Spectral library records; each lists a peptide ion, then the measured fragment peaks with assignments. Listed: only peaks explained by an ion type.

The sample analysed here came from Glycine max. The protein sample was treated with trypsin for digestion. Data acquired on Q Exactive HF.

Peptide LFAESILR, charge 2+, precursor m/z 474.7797
```
{84.045, 5} imm E-H2O
{86.097, 100} imm L/I
{102.055, 8} imm E
{120.081, 75} imm F
{158.093, 3} y1-NH3
{173.128, 2} int SI-CO
{175.119, 17} y1
{183.113, 17} int SI-H2O
{191.118, 4} int FA-CO
{201.086, 2} int AE
{201.123, 33} int SI
{219.113, 3} int FA
{233.165, 37} a2
{261.160, 11} b2
{270.108, 1} int AES-H2O
{271.176, 7} y2-NH3
{288.120, 2} int AES
{288.202, 4} y2
{332.196, 1} b3
{401.288, 2} y3
{488.318, 11} y4
{617.362, 9} y5
{688.398, 36} y6
{835.466, 8} y7
```
Probability correct: 0.99

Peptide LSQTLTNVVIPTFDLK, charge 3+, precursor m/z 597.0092
```
{129.102, 26} y1-H2O
{130.087, 13} y1-NH3
{147.113, 25} y1
{171.113, 12} int PT-CO
{173.129, 17} a2
{181.097, 7} int PT-H2O
{199.108, 16} int PT
{201.123, 12} b2
{215.139, 10} int TL
{216.098, 12} int SQ
{242.186, 4} y2-H2O
{260.197, 30} y2
{299.135, 4} int SQT-H2O
{311.173, 4} b3-H2O
{317.147, 4} int SQT
{329.182, 7} b3
{360.699, 17} y6++
{364.152, 12} int TFD
{375.225, 15} y3
{412.221, 10} b4-H2O
{430.230, 17} b4
{461.203, 61} int PTFD
{522.294, 14} y4
{525.307, 4} b5-H2O
{543.316, 7} b5
{574.286, 18} int PTFDL
{623.336, 13} y5
{702.378, 10} y6-H2O
{720.392, 100} y6
{740.394, 10} b7-H2O
{741.388, 7} b7-NH3
{758.407, 13} b7
{833.474, 31} y7
{839.466, 7} b8-H2O
{840.457, 4} b8-NH3
{857.470, 17} b8
{932.530, 14} y8
```
Probability correct: 0.99

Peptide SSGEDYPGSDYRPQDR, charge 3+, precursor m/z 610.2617
```
{136.075, 23} imm Y
{145.060, 2} int SG
{147.076, 35} a2
{155.081, 5} int PG
{157.061, 15} b2-H2O
{159.076, 8} int GE-CO
{175.071, 18} b2
{175.119, 50} y1
{187.071, 19} int GE
{214.081, 22} b3-H2O
{232.092, 6} b3
{245.076, 3} int ED
{274.103, 7} int SGE
{284.087, 6} int GED-H2O
{302.097, 23} int GED
{357.139, 13} int PGSD
{389.131, 8} int SGED
{417.713, 63} y6++
{458.150, 3} b5-H2O
{476.163, 2} b5
{515.255, 19} y4
{547.257, 6} y9++
{586.778, 3} y10-H2O++
{587.268, 13} y10-NH3++
{595.780, 100} y10++
{668.309, 6} y11-H2O++
{676.302, 3} int PGSDYR
{677.311, 58} y11++
{734.825, 27} y12++
{799.350, 3} y13++
{817.399, 5} y6-NH3
{827.854, 23} y14++
{834.424, 2} y6
{1076.479, 7} y9-NH3
{1173.529, 8} y10-NH3
```
Probability correct: 0.99

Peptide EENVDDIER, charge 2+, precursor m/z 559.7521
```
{84.045, 41} imm E-H2O
{86.097, 17} imm L/I
{87.056, 24} imm N
{88.040, 6} imm D
{102.055, 29} a1
{158.092, 2} y1-NH3
{175.119, 47} y1
{186.124, 24} int NV-CO
{214.118, 9} int NV
{226.082, 4} int EN-H2O
{231.097, 30} a2
{241.082, 50} b2-H2O
{244.093, 5} int EN
{259.092, 16} b2
{286.151, 3} y2-H2O
{287.134, 7} y2-NH3
{304.161, 20} y2
{330.129, 4} int VDD
{355.125, 50} b3-H2O
{373.136, 8} b3
{417.246, 46} y3
{532.272, 49} y4
{629.291, 6} y5-H2O
{630.276, 5} y5-NH3
{647.299, 100} y5
{746.368, 24} y6
{843.383, 11} y7-NH3
{860.409, 33} y7
```
Probability correct: 0.99

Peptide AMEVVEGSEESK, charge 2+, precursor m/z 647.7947
```
{104.053, 10} imm M
{129.102, 53} y1-H2O
{130.086, 10} y1-NH3
{147.113, 40} y1
{175.090, 100} a2
{201.123, 13} int EV-CO
{203.085, 82} b2
{229.118, 13} int EV
{234.145, 10} y2
{332.127, 60} b3
{431.192, 14} b4
{636.274, 35} y6
{765.319, 45} y7
{864.384, 33} y8
{1092.489, 12} y10
```
Probability correct: 0.99